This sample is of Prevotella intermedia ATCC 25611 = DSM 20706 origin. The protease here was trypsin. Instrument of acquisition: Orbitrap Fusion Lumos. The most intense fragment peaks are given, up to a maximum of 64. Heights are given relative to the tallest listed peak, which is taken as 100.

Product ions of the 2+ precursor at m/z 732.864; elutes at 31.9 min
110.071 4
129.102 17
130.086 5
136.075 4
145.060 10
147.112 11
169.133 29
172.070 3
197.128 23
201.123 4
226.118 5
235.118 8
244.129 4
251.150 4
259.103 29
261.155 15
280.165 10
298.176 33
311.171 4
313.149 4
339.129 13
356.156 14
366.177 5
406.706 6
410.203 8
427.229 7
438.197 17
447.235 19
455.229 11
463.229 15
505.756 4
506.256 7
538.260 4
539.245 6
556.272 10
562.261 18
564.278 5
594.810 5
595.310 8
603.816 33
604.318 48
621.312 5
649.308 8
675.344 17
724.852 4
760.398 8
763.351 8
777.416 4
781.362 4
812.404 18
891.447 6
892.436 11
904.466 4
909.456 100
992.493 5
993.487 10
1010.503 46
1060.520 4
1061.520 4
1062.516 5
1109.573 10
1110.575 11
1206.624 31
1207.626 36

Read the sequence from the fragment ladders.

With a charge of 2+, the precursor at m/z 732.864 amounts to 1463.713 Da as a neutral molecule.

Reading the y ions from the C-terminus, with water plus a proton (19.018) as the start:
y1 147.112: +128.094 = K
y2 261.155: +114.043 = N
y3 447.235: +186.080 = W
y4 562.261: +115.026 = D
y5 675.344: +113.083 = L/I
y6 812.404: +137.060 = H
y7 909.456: +97.052 = P
y8 1010.503: +101.047 = T
y9 1109.573: +99.070 = V
y10 1206.624: +97.051 = P
From: last y ion; to: whole peptide (MH+); difference: 258.10 = tentatively E + E

b-ion ladder, read starting at the N-terminus, from a single proton (1.007):
b2 145.060: +144.053 = tentatively G + S, order unknown
b3 259.103: +114.043 = N
b4 356.156: +97.053 = P
b5 455.229: +99.073 = V
b6 556.272: +101.043 = T

From these steps alone: {144.053}NPVTPHLDWNK. L is written for L/I.

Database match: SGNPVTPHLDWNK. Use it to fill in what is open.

SG weighs 144.053, for the gap of 144.053.
Its calculated mass is 1463.716 Da, and the precursor gives 1463.713.

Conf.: 99%
Peak annotations:
- 110.071: imm H
- 129.102: y1-H2O
- 130.086: y1-NH3
- 145.060: b2
- 147.112: y1
- 169.133: int(PV-CO)
- 172.070: int(GN)
- 197.128: int(PV)
- 201.123: int(VT)
- 235.118: int(PH)
- 244.129: y2-NH3
- 251.150: int(HL)
- 259.103: b3
- 261.155: y2
- 280.165: int(PVT-H2O)
- 298.176: int(PVT)
- 311.171: int(NPV)
- 339.129: b4-NH3
- 356.156: b4
- 366.177: int(HLD)
- 406.706: y6++
- 427.229: a5
- 438.197: b5-NH3
- 447.235: y3
- 455.229: b5
- 463.229: int(PHLD)
- 505.756: y8++
- 538.260: b6-H2O
- 539.245: b6-NH3
- 556.272: b6
- 562.261: y4
- 594.810: y10-H2O++
- 603.816: y10++
- 604.318: y10++ 13C
- 649.308: int(PHLDW)
- 675.344: y5
- 763.351: int(PHLDWN)
- 812.404: y6
- 891.447: y7-H2O
- 892.436: y7-NH3
- 909.456: y7
- 992.493: y8-H2O
- 1010.503: y8
- 1109.573: y9
- 1110.575: y9 13C
- 1206.624: y10
- 1207.626: y10 13C